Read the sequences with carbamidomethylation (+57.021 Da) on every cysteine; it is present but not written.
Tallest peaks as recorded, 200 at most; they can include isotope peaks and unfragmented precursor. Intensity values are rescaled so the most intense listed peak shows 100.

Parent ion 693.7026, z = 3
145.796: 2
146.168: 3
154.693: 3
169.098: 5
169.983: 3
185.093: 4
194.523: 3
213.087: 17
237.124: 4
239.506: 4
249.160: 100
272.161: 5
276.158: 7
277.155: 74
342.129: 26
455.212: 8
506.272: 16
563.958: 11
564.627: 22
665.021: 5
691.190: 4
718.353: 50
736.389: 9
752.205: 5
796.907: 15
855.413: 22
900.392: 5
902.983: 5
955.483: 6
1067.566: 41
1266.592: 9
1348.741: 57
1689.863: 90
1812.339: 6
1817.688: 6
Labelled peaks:
- y6, 718.353
- y7 +H, 855.413
- y9 +IV, 1067.566
- y12 +PAI, 1348.741
- y14^2 +DE, 796.907
- y15 +P, 1689.863
- y15^3, 563.958
- b2 +YI, 277.155
- y3-17, 272.161
- a2, 249.160
- int. PA, 169.098
- int. PD-28, 185.093
- int. PD, 213.087
- int. PDE, 342.129
- int. LPDE, 455.212
Assignment: YILPDEPAIIVHPNW(diox)AAK
P(correct): 0.35
Neutral mass: 2078.086 Da

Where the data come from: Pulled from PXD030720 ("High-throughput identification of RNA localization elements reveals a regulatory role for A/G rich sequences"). The biological source of the sample is Mus musculus. Sample details: material: RNA pull-down eluate from differentiated neuronal cell lysate; extract: desthiobiotinylated RNA affinity purification. Digestion: trypsin. Instrument used: Q Exactive HF. Fragment m/z values are singly charged equivalents where a charge could be assigned, and as recorded otherwise.